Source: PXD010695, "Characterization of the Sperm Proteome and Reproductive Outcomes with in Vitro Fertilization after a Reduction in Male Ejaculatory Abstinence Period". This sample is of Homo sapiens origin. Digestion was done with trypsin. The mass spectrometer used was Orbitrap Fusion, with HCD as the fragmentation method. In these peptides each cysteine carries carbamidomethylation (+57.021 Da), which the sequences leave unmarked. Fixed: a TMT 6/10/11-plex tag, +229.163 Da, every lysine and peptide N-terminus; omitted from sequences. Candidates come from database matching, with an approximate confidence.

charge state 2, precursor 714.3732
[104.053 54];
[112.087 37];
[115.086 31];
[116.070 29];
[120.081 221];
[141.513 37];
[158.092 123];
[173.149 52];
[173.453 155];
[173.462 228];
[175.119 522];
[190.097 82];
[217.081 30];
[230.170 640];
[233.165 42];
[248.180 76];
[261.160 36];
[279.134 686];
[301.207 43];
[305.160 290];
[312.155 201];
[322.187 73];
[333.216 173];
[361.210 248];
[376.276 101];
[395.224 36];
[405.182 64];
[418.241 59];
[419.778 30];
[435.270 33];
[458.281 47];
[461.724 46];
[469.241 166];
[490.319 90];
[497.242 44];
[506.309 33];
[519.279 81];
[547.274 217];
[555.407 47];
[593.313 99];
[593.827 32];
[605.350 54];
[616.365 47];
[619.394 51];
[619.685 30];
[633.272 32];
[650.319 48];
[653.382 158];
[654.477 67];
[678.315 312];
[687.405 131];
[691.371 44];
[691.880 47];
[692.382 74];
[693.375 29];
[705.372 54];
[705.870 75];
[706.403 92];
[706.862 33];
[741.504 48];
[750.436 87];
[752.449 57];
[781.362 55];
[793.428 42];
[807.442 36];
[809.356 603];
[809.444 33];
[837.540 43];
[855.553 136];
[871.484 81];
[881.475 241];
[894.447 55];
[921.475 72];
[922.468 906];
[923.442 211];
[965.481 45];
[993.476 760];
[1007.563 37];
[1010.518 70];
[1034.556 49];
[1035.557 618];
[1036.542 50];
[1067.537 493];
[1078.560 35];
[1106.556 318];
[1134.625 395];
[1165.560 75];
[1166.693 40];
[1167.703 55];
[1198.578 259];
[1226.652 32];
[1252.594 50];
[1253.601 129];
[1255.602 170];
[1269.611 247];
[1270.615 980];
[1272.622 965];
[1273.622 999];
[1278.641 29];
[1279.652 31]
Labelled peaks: [(175.12, "y1 +R"), (322.19, "y2 +F"), (435.27, "y3 +L"), (506.31, "y4 +A"), (619.39, "y5 +L"), (750.44, "y6 +M"), (881.48, "y7 +M"), (1010.52, "y8 +E"), (1067.54, "y9 +G"), (361.21, "b1 +M"), (547.27, "b3 +GE"), (678.32, "b4 +M"), (809.36, "b5 +M"), (993.48, "b7 +LA"), (1106.56, "b8 +L"), (158.09, "y1-NH3"), (305.16, "y2-NH3"), (418.24, "y3-NH3"), (333.22, "a1"), (519.28, "a3"), (650.32, "a4"), (781.36, "a5"), (965.48, "a7"), (1078.56, "a8"), (705.37, "precursor-H2O(2+)"), (104.05, "imm M"), (112.09, "imm R-NH3"), (120.08, "imm F"), (230.17, "whole tag"), (705.87, "precursor-H2O(2+) iso1")]
Rank 1: MGEMMLALFR (confidence 99%)
PTMs: only the fixed ones
Formula: C60[13C]4H107N14[15N]O15S3
Mass error: -1.3 ppm
Matched intensity: 37%
Backbone bonds with an ion: 9 of 9
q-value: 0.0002
Species: Homo sapiens
Observed mass: 1426.732 Da
Order taken from the database: none